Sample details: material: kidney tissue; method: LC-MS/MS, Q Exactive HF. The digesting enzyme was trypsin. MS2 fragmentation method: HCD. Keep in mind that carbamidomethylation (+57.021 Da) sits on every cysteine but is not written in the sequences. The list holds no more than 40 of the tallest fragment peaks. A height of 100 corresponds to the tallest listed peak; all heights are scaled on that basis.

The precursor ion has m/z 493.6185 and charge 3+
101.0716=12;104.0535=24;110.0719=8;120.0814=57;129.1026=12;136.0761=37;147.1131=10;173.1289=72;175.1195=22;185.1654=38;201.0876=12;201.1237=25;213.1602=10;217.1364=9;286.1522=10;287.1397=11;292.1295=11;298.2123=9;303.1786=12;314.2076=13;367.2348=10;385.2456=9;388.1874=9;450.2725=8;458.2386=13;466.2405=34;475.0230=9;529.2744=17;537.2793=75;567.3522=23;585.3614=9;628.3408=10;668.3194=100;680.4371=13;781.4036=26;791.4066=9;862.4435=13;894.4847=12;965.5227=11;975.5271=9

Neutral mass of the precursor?
The m/z less the proton mass (1.00728), all multiplied by 3, is 1477.834 Da.

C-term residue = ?
Arginine, i.e. R.

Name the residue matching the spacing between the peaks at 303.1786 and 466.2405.
A gap of 163.0619 fits tyrosine (Y), residue mass 163.0633.

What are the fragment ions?
175.1195 is y(1) +R, 303.1786 is y(2) +Q, 466.2405 is y(3) +Y, 537.2793 is y(4) +A, 668.3194 is y(5) +M, 781.4036 is y(6) +I, 894.4847 is y(7) +L, 965.5227 is y(8) +A, 201.1237 is b(2) +TV, 585.3614 is b(6), 286.1522 is y(2)-17, 567.3522 is b(6)-18, 680.4371 is b(7)-18, 173.1289 is a(2), 292.1295 is YQ internal, 298.2123 is LLA internal, 314.2076 is SLL internal, 385.2456 is SLLA internal, 101.0716 is immonium Q, 104.0535 is immonium M, 136.0761 is immonium Y

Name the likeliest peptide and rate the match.
TVSLLALIMAYQR 98%

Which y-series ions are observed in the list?
y1, y2, y3, y4, y5, y6, y7 and y8.

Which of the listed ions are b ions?
b2 and b6.